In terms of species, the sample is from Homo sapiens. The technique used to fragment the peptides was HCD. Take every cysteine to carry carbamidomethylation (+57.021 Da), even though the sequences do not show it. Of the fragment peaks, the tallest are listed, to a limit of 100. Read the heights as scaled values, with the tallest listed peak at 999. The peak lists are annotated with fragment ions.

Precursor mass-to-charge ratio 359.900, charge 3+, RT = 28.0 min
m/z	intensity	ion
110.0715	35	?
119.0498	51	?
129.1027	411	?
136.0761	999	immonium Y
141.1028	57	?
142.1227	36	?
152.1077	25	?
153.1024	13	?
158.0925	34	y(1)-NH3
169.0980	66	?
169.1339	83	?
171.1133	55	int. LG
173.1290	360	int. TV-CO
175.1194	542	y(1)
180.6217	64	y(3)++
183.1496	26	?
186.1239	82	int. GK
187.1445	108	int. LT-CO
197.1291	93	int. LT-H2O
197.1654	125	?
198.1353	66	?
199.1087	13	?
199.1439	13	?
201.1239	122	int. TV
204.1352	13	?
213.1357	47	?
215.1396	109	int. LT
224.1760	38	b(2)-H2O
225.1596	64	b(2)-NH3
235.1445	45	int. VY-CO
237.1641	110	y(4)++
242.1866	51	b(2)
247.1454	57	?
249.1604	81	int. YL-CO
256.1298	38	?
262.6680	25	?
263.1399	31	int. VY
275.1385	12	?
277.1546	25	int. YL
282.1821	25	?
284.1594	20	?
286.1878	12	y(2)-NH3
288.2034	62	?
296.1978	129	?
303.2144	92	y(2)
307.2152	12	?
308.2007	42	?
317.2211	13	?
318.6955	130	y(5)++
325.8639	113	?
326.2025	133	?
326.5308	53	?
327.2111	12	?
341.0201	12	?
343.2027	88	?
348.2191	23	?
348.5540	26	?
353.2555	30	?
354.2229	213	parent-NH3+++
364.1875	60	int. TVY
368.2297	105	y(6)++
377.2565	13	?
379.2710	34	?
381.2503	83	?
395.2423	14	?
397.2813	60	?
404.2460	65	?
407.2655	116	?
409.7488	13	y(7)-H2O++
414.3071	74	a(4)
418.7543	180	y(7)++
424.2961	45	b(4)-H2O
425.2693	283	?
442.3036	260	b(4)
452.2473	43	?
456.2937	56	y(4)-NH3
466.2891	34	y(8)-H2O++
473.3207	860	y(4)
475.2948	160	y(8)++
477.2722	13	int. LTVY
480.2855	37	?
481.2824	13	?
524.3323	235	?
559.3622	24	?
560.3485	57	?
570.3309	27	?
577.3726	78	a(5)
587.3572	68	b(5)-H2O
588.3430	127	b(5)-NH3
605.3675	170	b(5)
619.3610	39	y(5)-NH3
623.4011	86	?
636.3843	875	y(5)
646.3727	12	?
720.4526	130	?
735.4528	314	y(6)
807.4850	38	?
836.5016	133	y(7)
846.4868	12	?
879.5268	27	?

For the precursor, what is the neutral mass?
Mass (neutral) 1076.678 Da, computed as (m/z − 1.00728) × 3.

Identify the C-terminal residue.
It is arginine (R).

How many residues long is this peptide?
The peptide has 9 residues.

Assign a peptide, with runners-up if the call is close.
{"KLTVYLGKR": "99%"}

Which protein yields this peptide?
Beta-arrestin-2 (ARRB2, P32121), residues 18 to 26 (not unique: other genes encoding it, 1).

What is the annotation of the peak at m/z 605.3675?
The peak at m/z 605.3675 belongs to b(5), i.e. the first 5 residues (KLTVY), charge 1+.